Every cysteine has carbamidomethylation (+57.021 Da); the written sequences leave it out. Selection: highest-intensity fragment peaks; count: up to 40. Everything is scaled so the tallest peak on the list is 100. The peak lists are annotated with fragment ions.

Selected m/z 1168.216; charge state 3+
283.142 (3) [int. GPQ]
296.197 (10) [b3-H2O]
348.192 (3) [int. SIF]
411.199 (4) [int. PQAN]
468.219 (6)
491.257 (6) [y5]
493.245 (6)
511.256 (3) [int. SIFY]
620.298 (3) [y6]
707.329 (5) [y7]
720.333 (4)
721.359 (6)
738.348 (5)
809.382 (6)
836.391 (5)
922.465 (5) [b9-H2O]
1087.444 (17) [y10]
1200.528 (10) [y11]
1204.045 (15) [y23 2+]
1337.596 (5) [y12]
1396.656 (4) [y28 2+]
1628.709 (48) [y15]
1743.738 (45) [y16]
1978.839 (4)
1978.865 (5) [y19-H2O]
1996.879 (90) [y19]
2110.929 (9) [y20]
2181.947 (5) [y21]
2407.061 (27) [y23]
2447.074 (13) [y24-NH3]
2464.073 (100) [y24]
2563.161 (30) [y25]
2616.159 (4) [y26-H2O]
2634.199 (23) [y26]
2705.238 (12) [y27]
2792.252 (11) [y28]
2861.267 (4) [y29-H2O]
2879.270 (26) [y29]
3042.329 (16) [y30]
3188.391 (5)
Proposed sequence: LSIFYSSAAVGPQANPGVN(deam)GFSHLGCYSEGTTGR, confident
Modifications: deamidation on N19
Molecular formula: C153H228N42O51S
Share of listed intensity explained: 92%
Bond coverage: 19 of 33
From protein: WSC domain-containing protein (SMACR_04850, A0A8S8ZXU5)
Protein's organism: Sordaria macrospora
Stretches of unproven order: L1-F4, P12-Q13, P16-V18, G20-S22, G25-Y27, G30-R34

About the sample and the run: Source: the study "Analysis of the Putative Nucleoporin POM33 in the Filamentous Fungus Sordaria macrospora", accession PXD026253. The sample was sourced from Sordaria macrospora. The sample: material: mycelium; medium: biomalt maize medium (BMM), liquid; time: 3 days growth; extract: anti-TagRFP-T pulldown, in-gel tryptic digest. Protease used: trypsin. Spectra from Q Exactive HF. Note that fragments of known charge are reported as if singly charged.